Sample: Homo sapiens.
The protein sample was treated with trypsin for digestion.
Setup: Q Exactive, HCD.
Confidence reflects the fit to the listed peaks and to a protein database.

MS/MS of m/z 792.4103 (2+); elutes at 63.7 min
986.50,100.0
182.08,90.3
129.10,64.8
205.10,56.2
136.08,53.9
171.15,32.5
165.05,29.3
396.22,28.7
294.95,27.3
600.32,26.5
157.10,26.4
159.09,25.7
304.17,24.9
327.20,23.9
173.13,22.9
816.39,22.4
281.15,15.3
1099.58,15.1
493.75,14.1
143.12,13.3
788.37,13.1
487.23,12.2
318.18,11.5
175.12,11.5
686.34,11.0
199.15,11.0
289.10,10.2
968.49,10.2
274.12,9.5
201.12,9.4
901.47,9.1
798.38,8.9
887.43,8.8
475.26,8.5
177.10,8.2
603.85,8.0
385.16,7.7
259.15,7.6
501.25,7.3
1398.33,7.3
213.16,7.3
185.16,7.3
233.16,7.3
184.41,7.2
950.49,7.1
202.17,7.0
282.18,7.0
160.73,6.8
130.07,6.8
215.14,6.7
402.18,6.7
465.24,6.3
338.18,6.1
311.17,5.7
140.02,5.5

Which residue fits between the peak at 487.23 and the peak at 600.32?
gap=113.09; residue=leucine or isoleucine (L/I); residue mass=113.08

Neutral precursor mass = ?
Using (m/z − 1.00728) × 2, the mass is 1582.806 Da.

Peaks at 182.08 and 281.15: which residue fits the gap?
The step is 99.07; valine (V) has residue mass 99.07 and matches it.

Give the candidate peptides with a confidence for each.
VVQC[Carbamidomethyl]ISELGIFGVY - 99%

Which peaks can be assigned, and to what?
986.50 is b(9), 182.08 is y(1), 129.10 is internal-GV-CO, 205.10 is internal-FG, 136.08 is imm Y, 171.15 is a(2), 600.32 is b(5), 157.10 is internal-GV, 304.17 is internal-FGV, 327.20 is b(3), 173.13 is internal-IS-CO, 281.15 is y(2), 1099.58 is b(10), 487.23 is b(4), 318.18 is internal-GIF, 199.15 is b(2), 289.10 is internal-QC[Carbamidomethyl], 968.49 is b(9)-H2O, 274.12 is internal-C[Carbamidomethyl]I, 201.12 is internal-IS, 798.38 is b(7)-H2O, 177.10 is internal-FG-CO, 501.25 is internal-VQC[Carbamidomethyl]I, 402.18 is internal-QC[Carbamidomethyl]I

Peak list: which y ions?
y1 and y2.